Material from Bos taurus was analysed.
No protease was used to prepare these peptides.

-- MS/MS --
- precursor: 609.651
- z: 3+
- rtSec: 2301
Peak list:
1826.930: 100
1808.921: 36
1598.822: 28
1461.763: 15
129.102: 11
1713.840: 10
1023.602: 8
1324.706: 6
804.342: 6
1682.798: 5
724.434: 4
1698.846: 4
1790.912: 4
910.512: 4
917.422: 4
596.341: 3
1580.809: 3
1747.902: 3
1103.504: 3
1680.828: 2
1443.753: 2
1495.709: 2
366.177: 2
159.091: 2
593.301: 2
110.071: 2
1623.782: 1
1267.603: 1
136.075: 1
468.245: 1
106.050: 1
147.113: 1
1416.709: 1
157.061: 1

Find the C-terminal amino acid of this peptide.
The residue is lysine (K).

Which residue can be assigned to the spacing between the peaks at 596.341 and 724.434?
The difference is 128.093, which corresponds to lysine (K), residue mass 128.095.

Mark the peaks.
147.113 = y1; 468.245 = y4; 596.341 = y5; 724.434 = y6; 910.512 = y7; 1023.602 = y8; 1324.706 = y10; 1461.763 = y11; 1598.822 = y12; 1713.840 = y13; 366.177 = b3; 804.342 = b6; 917.422 = b7; 1103.504 = b8; 1680.828 = b13; 129.102 = y1-H2O; 1443.753 = y11-H2O; 1580.809 = y12-H2O; 1826.930 = precursor; 110.071 = immonium H; 136.075 = immonium Y; 159.091 = immonium W

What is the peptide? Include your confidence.
1) LDHHWDLWKKTYGK - 99%

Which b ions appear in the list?
b3, b6, b7, b8 and b13.

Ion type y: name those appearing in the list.
y1, y4, y5, y6, y7, y8, y10, y11, y12 and y13.

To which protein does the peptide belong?
Cathepsin S (CTSS, P25326), residues 24 to 37.

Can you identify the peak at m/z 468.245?
The peak at m/z 468.245 is assigned to y4, which represents the last 4 residues (TYGK), charge 1+.